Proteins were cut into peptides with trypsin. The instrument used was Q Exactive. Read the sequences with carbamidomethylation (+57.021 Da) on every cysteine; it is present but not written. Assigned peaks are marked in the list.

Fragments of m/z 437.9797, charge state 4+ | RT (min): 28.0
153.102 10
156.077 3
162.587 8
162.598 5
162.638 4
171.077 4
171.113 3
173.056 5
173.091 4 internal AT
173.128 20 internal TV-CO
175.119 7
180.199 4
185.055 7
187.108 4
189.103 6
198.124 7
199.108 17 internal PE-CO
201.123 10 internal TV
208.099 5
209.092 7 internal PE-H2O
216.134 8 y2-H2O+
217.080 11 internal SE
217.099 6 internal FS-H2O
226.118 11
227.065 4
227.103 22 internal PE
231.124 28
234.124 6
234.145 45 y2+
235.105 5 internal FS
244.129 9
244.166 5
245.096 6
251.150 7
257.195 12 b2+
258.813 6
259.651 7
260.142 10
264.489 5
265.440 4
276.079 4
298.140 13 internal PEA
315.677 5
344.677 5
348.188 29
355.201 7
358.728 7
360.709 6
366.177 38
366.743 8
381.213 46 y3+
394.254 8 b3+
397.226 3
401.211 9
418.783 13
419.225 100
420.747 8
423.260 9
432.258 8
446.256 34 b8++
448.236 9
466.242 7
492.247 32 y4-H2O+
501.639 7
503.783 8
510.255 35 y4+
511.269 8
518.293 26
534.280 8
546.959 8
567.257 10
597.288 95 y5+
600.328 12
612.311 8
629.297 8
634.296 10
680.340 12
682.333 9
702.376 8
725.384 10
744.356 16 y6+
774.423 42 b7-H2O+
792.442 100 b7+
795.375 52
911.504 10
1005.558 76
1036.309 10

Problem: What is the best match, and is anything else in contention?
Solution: KKHPEATVNFSEFSK
Match probability: 99%

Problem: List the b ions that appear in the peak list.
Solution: b2, b3, b7 and b8.

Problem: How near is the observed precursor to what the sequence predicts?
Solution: A theoretical m/z of 437.9796 puts the error at +0.2 ppm.

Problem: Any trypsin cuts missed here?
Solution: 2 found, after K1 and K2.

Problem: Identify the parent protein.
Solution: High mobility group box 1 (HMGB1, W5XJB1, Carassius auratus), residues 28 to 42 (not unique: other genes encoding it, 3).